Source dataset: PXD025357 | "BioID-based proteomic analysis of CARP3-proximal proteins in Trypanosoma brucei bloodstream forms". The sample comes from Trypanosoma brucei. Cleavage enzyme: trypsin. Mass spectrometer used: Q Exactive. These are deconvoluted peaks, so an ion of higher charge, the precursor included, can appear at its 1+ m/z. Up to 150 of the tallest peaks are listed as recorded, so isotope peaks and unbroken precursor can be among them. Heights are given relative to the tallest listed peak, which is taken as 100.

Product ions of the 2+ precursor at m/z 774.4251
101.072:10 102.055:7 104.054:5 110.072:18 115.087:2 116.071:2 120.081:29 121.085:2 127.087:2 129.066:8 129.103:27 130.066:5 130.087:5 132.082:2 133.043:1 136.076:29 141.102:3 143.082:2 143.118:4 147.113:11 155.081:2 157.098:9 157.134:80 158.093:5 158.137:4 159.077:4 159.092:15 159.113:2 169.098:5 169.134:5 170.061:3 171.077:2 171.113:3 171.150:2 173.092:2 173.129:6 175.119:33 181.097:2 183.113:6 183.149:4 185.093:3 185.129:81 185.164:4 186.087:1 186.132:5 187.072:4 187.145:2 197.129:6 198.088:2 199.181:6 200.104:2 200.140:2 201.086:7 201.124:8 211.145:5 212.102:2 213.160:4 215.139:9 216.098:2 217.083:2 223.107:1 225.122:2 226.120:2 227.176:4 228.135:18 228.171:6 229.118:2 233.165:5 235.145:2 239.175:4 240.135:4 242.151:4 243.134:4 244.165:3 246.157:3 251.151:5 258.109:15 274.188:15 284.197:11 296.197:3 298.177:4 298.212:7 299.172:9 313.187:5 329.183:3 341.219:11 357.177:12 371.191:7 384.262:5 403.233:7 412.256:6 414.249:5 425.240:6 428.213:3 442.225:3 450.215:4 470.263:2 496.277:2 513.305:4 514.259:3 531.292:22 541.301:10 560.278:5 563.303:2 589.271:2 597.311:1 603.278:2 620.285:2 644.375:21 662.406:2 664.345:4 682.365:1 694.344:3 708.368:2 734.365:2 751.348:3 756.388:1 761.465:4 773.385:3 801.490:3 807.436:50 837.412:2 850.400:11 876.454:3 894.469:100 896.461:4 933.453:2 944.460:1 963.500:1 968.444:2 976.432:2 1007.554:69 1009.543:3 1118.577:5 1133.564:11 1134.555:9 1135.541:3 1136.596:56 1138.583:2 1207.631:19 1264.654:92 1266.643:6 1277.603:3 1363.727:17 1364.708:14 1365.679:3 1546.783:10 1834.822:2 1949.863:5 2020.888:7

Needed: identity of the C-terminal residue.
R (arginine).

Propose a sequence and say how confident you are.
AIVGAELSYIQEVR, probability 0.99

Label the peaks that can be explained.
894.47 y(7); 1264.65 y(11); 185.13 b(2); 157.13 a(2); 1007.55 y(8); 1136.60 y(9); 807.44 y(6); 175.12 y(1); 136.08 imm(Y); 129.10 VG-CO internal; 531.29 y(4); 644.38 y(5); 1207.63 y(10); 228.14 VGA internal; 1363.73 y(12); 258.11 QE internal; 274.19 y(2); 357.18 QEV internal; 284.20 b(3); 341.22 b(4); 541.30 b(6); 101.07 imm(Q); 157.10 VG internal; 215.14 EL-CO internal; 129.07 GA internal; 201.12 LS internal; 403.23 y(3); 102.06 imm(E); 201.09 AE internal; 371.19 IQE internal; 183.11 LS-H2O internal; 412.26 b(5); 173.13 LS-CO internal; 1118.58 y(9)-H2O; 158.09 y(1)-NH3; 384.26 a(5); 186.13 b(2)+i; 242.15 IQ internal; 158.14 a(2)+i; 185.16 IV-CO internal; 213.16 IV internal; 513.31 a(6); 243.13 EL internal; 876.45 y(7)-H2O; 514.26 y(4)-NH3; 229.12 EV internal; 173.09 AE-CO internal; 225.12 EL-H2O internal; 470.26 IQEV internal; 682.37 y(12)(2+)

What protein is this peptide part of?
60S ribosomal protein L24, putative (Tb10.70.1540, Q38B56), residues 85 to 98 (not unique: other genes encoding it, 1).

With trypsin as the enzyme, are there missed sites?
None present.